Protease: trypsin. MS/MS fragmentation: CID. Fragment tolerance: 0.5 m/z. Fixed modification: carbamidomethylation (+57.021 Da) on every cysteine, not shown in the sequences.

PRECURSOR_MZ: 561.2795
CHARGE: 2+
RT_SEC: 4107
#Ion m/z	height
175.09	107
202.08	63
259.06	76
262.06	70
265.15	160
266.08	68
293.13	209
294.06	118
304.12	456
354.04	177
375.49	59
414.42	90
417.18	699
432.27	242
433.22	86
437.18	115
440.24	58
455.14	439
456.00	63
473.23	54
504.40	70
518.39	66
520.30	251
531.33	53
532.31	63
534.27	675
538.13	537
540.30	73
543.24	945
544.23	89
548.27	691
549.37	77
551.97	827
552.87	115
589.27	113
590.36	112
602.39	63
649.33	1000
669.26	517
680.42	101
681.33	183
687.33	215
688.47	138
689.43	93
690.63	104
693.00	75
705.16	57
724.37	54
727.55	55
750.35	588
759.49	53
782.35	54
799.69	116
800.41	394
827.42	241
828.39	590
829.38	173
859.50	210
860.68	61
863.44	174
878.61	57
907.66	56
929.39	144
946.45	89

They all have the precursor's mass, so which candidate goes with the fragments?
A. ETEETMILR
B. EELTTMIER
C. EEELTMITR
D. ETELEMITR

B fits best. Matched b and y ions by option: 3 for A, 12 for B, 6 for C and 5 for D.

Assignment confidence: confident, 99%
Fragment assignments:
175.09	y1
304.12	y2
417.18	y3
548.27	y4
649.33	y5
750.35	y6
863.44	y7
432.27	y7^2
259.06	b2
473.23	b4
705.16	b6
531.33	y4-17
687.33	b6-18
800.41	b7-18
929.39	b8-18
551.97	parent-18^2
549.37	y4 13C